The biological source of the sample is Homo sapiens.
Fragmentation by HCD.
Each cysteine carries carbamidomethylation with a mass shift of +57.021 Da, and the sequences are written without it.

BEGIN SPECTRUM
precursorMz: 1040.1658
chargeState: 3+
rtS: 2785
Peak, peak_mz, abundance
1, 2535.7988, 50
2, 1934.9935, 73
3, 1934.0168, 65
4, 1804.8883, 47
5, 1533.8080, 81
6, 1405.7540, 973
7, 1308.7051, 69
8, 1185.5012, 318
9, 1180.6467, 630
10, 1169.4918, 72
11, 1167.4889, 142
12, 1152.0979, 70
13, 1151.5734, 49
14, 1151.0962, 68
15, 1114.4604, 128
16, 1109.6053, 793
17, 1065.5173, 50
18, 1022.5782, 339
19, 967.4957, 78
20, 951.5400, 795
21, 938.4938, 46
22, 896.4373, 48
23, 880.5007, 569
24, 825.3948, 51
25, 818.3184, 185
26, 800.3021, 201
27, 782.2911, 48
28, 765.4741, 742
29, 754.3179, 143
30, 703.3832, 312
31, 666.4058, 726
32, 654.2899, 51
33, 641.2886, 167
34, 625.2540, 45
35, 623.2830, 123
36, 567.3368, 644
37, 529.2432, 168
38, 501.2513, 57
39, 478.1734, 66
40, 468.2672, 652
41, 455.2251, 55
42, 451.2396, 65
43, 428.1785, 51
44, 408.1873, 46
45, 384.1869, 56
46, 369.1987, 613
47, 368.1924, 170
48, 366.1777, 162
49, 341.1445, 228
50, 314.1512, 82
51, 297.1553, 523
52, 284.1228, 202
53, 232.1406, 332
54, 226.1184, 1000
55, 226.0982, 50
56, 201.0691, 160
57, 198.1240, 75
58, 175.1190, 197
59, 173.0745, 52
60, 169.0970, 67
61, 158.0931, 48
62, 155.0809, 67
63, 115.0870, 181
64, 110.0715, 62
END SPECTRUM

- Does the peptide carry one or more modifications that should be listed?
  Reportable modification: yes; oxidation on M7.

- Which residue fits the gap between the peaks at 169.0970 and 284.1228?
  Spacing 115.0258 -> aspartate (D), residue mass 115.0269.

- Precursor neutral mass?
  (m/z − 1.00728) × 3 = 3117.476 Da.

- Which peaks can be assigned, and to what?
  110.07 immonium H, 158.09 y1-NH3+, 169.10 b2+, 175.12 y1+, 198.12 internal-PQ-CO, 226.12 internal-PQ, 232.14 y2+, 284.12 b3+, 297.16 internal-PQA, 368.19 internal-PQAA, 369.20 y3+, 384.19 internal-PQAS, 428.18 b5+, 451.24 y4-NH3+, 455.23 internal-PQASA, 468.27 y4+, 478.17 internal-SGWM(ox), 567.34 y5+, 666.41 y6+, 703.38 y14++, 765.47 y7+, 880.50 y8+, 951.54 y9+, 1022.58 y10+, 1109.61 y11+, 1180.65 y12+, 1308.71 y13+, 1405.75 y14+, 1533.81 y16+

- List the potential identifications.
  PADSGWM(ox)PQAAPCLSGAPQASAADVVVVHGR (fairly high)